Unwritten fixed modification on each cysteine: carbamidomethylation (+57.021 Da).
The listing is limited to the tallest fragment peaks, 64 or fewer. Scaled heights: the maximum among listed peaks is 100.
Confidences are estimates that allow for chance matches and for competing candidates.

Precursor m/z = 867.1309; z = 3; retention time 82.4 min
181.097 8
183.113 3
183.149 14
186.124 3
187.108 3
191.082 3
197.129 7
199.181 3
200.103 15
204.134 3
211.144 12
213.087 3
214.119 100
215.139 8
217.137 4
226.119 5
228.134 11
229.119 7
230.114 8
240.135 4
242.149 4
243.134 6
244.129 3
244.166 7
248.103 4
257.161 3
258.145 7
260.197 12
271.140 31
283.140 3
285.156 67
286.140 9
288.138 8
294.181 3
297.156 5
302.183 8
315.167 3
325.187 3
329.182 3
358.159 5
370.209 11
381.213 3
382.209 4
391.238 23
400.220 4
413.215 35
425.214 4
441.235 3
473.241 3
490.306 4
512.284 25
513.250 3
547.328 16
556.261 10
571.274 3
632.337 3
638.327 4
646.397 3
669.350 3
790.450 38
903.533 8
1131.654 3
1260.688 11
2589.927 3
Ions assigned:
260.197	y2
391.238	y3
490.306	y4
547.328	y5
646.397	y6
790.450	y8
903.533	y9
1131.654	y11
1260.688	y12
214.119	b2
285.156	b3
413.215	b4
512.284	b5
638.327	b7-18
186.124	a2
257.161	a3
187.108	internal VS
197.129	internal TL-18
200.103	internal AQ
215.139	internal TL
226.119	internal VSG-18
228.134	internal QV
229.119	internal DL
240.135	internal SGL-18
243.134	internal LE
244.129	internal VSG
258.145	internal SGL
271.140	internal AAQ
286.140	internal LGD
288.138	internal GVM
297.156	internal QVS-18
315.167	internal QVS
358.159	internal LED
370.209	internal AAQV
441.235	internal PTLE
556.261	internal PTLED
669.350	internal PTLEDL
Rank 1: [Carbamyl]-VAAQVSGLGDSPTLEDLIGSVGVMLK, probability 90%
Modified residues: carbamylation on the N-terminus
Elemental formula: C112H191N29O39S
Monoisotopic mass: 2598.3575 Da
Precursor error: +5.2 ppm
Share of listed intensity explained: 80%
Cleavages seen: 13 of 25
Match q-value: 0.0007
Source protein: ATP synthase gamma chain (atpG, A0A191W7G4)
Species: Vibrio anguillarum
Stretches of unproven order: V1-A2, S6-L14, D16-L17, G19-S20, L25-K26

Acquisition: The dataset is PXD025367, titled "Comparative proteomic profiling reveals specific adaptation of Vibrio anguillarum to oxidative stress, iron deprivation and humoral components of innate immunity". Sampled organism(s): Vibrio anguillarum. Digestion: trypsin. Acquisition: HCD on Q Exactive.